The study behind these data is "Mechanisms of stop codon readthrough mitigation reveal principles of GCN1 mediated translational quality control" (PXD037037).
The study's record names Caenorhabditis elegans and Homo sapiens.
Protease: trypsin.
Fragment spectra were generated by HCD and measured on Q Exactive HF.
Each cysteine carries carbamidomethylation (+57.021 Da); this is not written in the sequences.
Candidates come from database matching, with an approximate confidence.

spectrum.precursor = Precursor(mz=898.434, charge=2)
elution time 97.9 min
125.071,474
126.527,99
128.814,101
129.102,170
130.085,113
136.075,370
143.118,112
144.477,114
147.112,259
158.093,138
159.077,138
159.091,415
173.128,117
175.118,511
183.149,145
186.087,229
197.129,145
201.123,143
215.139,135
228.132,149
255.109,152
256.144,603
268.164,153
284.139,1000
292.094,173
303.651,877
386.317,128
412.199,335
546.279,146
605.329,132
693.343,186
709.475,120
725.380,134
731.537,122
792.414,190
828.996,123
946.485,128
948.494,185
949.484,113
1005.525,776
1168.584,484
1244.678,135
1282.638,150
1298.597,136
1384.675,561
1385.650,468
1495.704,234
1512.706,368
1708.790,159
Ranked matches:
- PWQSEYGGVVFGGWAR (near certain)
PTMs: none | Share of listed intensity explained: 52% | Cleavages seen: 9 of 15 | Protein: RNA helicase aquarius (AQR, O60306) | Taxon: Homo sapiens | Precursor neutral mass: 1794.853 Da
Fragment matches: 136.075 (imm. Y), 158.093 (y1-NH3), 159.091 (imm. W), 175.118 (y1), 256.144 (a2), 284.139 (b2), 412.199 (b3), 546.279 (y5), 693.343 (y6), 792.414 (y7), 948.494 (y9), 1005.525 (y10), 1168.584 (y11), 1384.675 (y13), 1495.704 (y14-NH3), 1512.706 (y14)